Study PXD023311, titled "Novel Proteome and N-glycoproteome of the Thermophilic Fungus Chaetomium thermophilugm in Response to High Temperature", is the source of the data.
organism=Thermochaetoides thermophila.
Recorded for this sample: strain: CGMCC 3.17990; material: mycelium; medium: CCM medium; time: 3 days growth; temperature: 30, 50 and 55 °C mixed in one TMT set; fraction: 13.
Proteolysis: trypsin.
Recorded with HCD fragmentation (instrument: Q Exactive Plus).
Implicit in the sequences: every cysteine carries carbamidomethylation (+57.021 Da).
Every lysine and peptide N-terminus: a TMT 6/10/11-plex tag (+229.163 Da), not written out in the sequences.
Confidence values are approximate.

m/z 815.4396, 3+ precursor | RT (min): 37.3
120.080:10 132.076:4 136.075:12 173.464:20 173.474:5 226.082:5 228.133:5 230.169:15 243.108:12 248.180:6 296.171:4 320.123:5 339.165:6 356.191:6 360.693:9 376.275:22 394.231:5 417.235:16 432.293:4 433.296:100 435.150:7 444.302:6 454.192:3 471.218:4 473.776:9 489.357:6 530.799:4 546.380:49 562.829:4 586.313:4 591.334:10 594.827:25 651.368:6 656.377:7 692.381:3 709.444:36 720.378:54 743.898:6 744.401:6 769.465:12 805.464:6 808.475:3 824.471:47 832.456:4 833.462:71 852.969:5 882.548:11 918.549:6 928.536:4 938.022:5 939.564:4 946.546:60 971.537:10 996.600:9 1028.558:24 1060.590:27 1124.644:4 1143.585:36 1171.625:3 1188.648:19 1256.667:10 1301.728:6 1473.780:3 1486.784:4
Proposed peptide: TLM(ox)ELLNQLDGFDYLGK (confidence 0.99)
Mass error: -4.3 ppm
Share of listed intensity explained: 79%
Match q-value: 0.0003
Protein: 26S protease subunit RPT4 (26S protease subunit SUG2)-like protein (CTHT_0003750, G0RZQ0)
Protein positions: 258-274
Observed mass: 2443.297 Da
Ions assigned:
ion	m/z
imm(F)	120.08
imm(Y)	136.08
int(LN)	228.13
tag ion	230.17
int(NQ)	243.11
int(DGF)	320.12
int(LNQ)	356.19
y1+	376.28
y2+	433.30
int(DGFD)	435.15
b2+	444.30
int(NQLD)	471.22
y3+	546.38
b3+	591.33
b4-CH4SO+	656.38
a4+	692.38
y4+	709.44
b4+	720.38
b5-CH4SO+	769.47
a5+	805.46
y5+	824.47
b5+	833.46
b6-CH4SO+	882.55
a6+	918.55
b6-H2O+	928.54
b6+	946.55
y6+	971.54
y7+	1028.56
b7+	1060.59
b8-CH4SO+	1124.64
y8+	1143.59
b8-NH3+	1171.63
b8+	1188.65
y9+	1256.67
b9+	1301.73
b11+	1473.78